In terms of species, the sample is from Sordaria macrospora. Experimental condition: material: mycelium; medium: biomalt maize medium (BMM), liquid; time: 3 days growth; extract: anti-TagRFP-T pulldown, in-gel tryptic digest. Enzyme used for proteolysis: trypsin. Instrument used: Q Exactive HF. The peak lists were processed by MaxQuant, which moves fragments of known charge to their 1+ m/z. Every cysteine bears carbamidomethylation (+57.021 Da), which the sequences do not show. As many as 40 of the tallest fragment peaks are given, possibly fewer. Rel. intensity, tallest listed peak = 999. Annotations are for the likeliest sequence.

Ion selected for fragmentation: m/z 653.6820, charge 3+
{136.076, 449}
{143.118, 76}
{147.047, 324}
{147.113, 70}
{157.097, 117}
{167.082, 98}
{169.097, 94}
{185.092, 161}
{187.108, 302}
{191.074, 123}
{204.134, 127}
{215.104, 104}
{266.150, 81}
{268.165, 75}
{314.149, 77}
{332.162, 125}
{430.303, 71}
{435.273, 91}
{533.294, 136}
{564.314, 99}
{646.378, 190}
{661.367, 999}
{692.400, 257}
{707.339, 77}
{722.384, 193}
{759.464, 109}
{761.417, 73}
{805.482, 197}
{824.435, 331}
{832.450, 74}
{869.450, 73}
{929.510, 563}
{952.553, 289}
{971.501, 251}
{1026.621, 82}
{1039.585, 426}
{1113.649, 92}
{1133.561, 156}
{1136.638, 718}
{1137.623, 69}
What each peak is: y1 = 147.113, a2 = 187.108, b2 = 215.104, y5 = 533.294, y6 = 646.378, y7 = 759.464, y10 = 1026.621, y11 = 1113.649
Leading candidate: DVAGDFQISGPLIITGDLK
Est. probability: 90%
Cleavages seen: 7 of 18 | Protein match: Uncharacterized protein (SMACR_05542, A0A8S9A1P9) | Protein positions: 58-76 | Neutral mass: 1958.024 Da